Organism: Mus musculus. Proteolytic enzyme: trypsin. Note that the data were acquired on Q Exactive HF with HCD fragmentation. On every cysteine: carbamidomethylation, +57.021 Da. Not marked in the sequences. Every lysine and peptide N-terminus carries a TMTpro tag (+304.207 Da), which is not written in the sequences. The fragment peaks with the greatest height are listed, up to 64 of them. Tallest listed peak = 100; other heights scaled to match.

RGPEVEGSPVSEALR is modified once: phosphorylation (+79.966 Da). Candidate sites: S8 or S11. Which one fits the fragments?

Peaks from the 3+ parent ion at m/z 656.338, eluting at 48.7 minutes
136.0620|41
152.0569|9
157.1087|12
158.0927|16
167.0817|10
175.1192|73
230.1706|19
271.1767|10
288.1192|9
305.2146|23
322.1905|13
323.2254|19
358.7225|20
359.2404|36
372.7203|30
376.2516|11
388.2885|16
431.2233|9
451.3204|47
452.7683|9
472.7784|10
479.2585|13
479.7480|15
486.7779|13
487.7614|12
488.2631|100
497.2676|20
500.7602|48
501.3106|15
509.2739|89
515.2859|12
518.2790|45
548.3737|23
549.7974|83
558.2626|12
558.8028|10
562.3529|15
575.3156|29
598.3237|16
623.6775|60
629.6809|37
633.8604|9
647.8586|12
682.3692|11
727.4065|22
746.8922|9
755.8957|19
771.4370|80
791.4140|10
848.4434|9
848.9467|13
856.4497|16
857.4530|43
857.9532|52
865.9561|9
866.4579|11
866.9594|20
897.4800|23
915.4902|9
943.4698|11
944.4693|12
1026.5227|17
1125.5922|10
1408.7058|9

A fit to y5 at 575.3156 and y7 at 771.4370 is obtained with S8 and not with S11. The site is S8: RGPEVEGS[Phospho]PVSEALR.

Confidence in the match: high, 99%
Matched peaks:
157.1087 y1-H2O
158.0927 y1-NH3
175.1192 y1
271.1767 y2-NH3
288.1192 int SEA
305.2146 whole tag
359.2404 y3
372.7203 b4++
486.7779 b6++
501.3106 b2-NH3
515.2859 b7++
549.7974 b8-H3PO4++
575.3156 y5
598.3237 b9-H3PO4++
623.6775 precursor-H3PO4+++
647.8586 b10-H3PO4++
727.4065 b4-NH3
755.8957 b12-H3PO4++
771.4370 y7
791.4140 b13-H3PO4++
897.4800 y9-H3PO4
1026.5227 y10-H3PO4
1125.5922 y11-H3PO4
1408.7058 y14-H3PO4